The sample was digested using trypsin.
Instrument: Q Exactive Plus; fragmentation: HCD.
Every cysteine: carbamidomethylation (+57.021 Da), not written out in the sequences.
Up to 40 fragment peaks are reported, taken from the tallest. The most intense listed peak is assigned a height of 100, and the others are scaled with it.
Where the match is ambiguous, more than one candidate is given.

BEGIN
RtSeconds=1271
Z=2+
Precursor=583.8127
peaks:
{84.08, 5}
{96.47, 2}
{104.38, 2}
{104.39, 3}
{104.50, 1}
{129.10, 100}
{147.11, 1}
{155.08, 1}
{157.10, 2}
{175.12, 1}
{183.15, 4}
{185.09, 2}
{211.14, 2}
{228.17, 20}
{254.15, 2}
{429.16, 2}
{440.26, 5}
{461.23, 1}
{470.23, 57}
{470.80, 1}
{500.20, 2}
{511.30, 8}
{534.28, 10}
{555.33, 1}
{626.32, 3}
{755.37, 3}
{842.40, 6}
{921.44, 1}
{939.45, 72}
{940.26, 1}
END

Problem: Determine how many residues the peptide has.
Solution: It contains 11 residues.

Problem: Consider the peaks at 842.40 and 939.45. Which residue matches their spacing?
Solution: A gap of 97.05 fits proline (P), residue mass 97.05.

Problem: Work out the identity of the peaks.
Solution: K-NH3 immonium = 84.08, internal PS-CO = 157.10, y1 = 175.12, internal PS = 185.09, b2-NH3 = 211.14, b2 = 228.17, internal PSED = 429.16, y4 = 440.26, y9-H2O++ = 461.23, y9++ = 470.23, internal PSEDA = 500.20, y5 = 511.30, y10++ = 534.28, y6 = 626.32, y7 = 755.37, y8 = 842.40, y9-H2O = 921.44, y9 = 939.45

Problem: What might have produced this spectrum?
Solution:
1) VKPSEDAPAPR (99%)

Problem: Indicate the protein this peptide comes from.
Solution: Transcription factor BTF3 (WBGene00099275, A0A2A6BVP0, Pristionchus pacificus), residues 948 to 958.

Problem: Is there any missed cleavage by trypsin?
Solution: No site was missed.

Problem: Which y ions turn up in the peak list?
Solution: y1, y4, y5, y6, y7, y8, y9 and y10.